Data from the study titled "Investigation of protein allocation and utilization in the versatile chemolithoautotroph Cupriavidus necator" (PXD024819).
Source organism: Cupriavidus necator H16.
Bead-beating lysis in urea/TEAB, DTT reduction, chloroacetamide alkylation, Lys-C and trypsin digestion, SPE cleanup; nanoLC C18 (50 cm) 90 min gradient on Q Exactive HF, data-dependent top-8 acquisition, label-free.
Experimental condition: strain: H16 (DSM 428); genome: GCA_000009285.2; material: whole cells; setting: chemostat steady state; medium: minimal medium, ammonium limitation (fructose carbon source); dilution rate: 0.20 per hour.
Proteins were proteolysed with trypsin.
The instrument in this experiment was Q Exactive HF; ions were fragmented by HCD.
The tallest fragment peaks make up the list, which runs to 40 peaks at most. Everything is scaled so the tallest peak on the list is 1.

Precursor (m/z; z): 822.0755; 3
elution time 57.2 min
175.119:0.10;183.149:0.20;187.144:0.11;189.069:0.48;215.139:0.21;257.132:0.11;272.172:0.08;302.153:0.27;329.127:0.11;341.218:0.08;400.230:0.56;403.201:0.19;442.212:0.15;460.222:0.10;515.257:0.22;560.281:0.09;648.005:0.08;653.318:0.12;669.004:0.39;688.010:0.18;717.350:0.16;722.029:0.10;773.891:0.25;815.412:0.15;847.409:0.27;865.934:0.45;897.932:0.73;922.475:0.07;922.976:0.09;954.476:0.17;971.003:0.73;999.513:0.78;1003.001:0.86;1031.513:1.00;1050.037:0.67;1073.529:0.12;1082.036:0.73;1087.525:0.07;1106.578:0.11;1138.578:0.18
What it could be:
  GMLTGPITM(+15.99)LQWSFVRDDQPR | 99%
Formula: C108H170N30O32S2; Theoretical neutral mass: 2463.2039 Da; Intensity explained: 73%; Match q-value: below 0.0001; From protein: 5-methyltetrahydropteroyltriglutamate--homocysteine methyltransferase (metE, Q0K0V6); Residues: 551-571; Organism: Cupriavidus necator; Observed mass: 2463.205 Da
Fragment ions: 175.119 y1; 187.144 int LT-CO; 189.069 b2; 215.139 int LT; 272.172 y2; 302.153 b3; 400.230 y3; 403.201 b4; 442.212 b5-H2O; 460.222 b5; 515.257 y4; 560.281 y9++; 653.318 y10++; 717.350 y11++; 773.891 y12++; 815.412 y13-CH4SO++; 847.409 y13++; 865.934 y14-CH4SO++; 897.932 y14++; 922.475 y15-CH4SO++; 922.976 y15-CH4SO++ M+1; 954.476 y15++; 971.003 y16-CH4SO++; 1003.001 y16++; 1050.037 y18-CH4SO++; 1073.529 y18-NH3++; 1082.036 y18++; 1106.578 y19-CH4SO++; 1138.578 y19++